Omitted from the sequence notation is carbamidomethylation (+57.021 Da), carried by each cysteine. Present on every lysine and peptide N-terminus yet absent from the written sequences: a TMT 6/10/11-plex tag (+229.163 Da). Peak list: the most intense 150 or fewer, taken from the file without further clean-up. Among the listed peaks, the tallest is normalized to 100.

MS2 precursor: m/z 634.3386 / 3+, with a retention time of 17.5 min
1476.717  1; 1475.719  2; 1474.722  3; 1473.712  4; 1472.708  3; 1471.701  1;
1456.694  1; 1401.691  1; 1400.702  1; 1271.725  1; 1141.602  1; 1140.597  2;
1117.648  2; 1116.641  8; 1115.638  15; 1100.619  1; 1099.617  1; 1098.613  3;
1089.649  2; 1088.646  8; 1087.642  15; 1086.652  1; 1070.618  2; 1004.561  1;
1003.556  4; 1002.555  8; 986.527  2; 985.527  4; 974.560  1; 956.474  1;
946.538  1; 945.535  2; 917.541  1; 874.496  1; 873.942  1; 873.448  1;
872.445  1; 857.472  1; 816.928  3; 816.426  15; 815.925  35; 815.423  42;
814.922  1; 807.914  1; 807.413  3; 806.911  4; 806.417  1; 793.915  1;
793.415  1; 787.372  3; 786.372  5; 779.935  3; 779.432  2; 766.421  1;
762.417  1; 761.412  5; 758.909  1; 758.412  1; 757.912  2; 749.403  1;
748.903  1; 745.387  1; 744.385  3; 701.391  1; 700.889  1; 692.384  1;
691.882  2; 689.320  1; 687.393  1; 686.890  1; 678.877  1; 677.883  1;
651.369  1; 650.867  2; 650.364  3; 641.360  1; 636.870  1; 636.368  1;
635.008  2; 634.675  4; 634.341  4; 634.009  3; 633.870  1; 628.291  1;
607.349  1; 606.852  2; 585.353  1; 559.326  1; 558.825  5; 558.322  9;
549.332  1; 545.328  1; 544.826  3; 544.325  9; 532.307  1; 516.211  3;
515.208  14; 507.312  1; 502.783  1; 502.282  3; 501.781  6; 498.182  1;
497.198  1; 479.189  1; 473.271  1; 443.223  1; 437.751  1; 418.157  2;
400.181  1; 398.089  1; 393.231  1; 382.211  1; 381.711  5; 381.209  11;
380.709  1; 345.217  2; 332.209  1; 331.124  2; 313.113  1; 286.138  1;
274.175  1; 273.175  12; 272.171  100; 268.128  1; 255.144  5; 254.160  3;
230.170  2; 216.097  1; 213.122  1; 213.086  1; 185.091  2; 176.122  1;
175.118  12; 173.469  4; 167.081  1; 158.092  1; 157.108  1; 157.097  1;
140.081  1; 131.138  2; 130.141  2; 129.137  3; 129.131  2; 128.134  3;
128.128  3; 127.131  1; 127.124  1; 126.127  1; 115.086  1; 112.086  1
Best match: YRPDLAGLPSTNDPR
Confidence in the match: confident
Runners-up: n/a
Chemical formula: C80[13C]4H134N23[15N]O26
Theoretical neutral mass: 1900.0006 Da
Precursor mass error: -3.5 ppm
Intensity explained: 87%
Cleavages seen: 13 of 14
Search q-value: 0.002
Measured neutral mass: 1899.994 Da
Order taken from the database: P3-D4
Ion assignments: 112.086 Imm-R-17, 126.127 tag reporter, 127.124 tag reporter, 127.131 tag reporter, 128.128 tag reporter, 128.134 tag reporter, 129.131 tag reporter, 129.137 tag reporter, 130.141 tag reporter, 131.138 tag reporter, 157.097 internal-PS-28, 157.108 y1-18, 158.092 y1-17, 167.081 internal-PS-18, 175.118 y1, 176.122 y1 M+1, 185.091 internal-PS, 213.086 internal-PD, 216.097 internal-TN, 230.170 cleaved tag, 254.160 y2-18, 255.144 y2-17, 268.128 internal-PST-18, 272.171 y2, 273.175 y2 M+1, 274.175 y2 M+2, 286.138 internal-PST, 313.113 internal-TND-18, 331.124 internal-TND, 381.209 b4^2, 381.711 b4^2 M+1, 382.211 b4^2 M+2, 393.231 b1, 400.181 internal-PSTN, 418.157 internal-STND, 437.751 b5^2, 473.271 b6^2, 501.781 b7^2, 502.282 b7^2 M+1, 502.783 b7^2 M+2, 515.208 internal-PSTND, 516.211 internal-PSTND M+1, 532.307 b2-17, 549.332 b2, 558.322 b8^2, 558.825 b8^2 M+1, 559.326 b8^2 M+2, 606.852 b9^2, 607.349 b9^2 M+1, 634.341 precursor^3, 634.675 precursor^3 M+1, 635.008 precursor^3 M+2, 641.360 b10-18^2, 650.364 b10^2, 650.867 b10^2 M+1, 651.369 b10^2 M+2, 689.320 y6, 691.882 b11-18^2, 692.384 b11-18^2 M+1, 700.889 b11^2, 701.391 b11^2 M+1, 744.385 b4-17, 745.387 b4-17 M+1, 748.903 b12-18^2, 749.403 b12-18^2 M+1, 757.912 b12^2, 758.412 b12^2 M+1, 758.909 b12^2 M+2, 761.412 b4, 762.417 b4 M+1, 786.372 y7, 787.372 y7 M+1, 806.417 b13-18^2, 806.911 b13-17^2, 807.413 b13-17^2 M+1, 807.914 b13-17^2 M+2, 815.423 b13^2, 815.925 b13^2 M+1, 816.426 b13^2 M+2, 816.928 b13^2 M+3, 857.472 b5-17, 874.496 b5, 917.541 a6, 945.535 b6, 946.538 b6 M+1, 956.474 y9, 974.560 a7, 985.527 b7-17, 986.527 b7-17 M+1, 1002.555 b7, 1003.556 b7 M+1, 1004.561 b7 M+2, 1087.642 a8, 1088.646 a8 M+1, 1089.649 a8 M+2, 1098.613 b8-17, 1099.617 b8-17 M+1, 1100.619 b8-17 M+2, 1115.638 b8, 1116.641 b8 M+1, 1117.648 b8 M+2, 1140.597 y11, 1141.602 y11 M+1

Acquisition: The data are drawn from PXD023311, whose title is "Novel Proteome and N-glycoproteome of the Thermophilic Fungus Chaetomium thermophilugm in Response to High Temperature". The sample was obtained from Thermochaetoides thermophila. The sample: strain: CGMCC 3.17990; material: mycelium; medium: CCM medium; time: 3 days growth; temperature: 30, 50 and 55 °C mixed in one TMT set; fraction: 8. Peptides were produced with trypsin as the protease. Precursors were fragmented using HCD; instrument: Q Exactive Plus.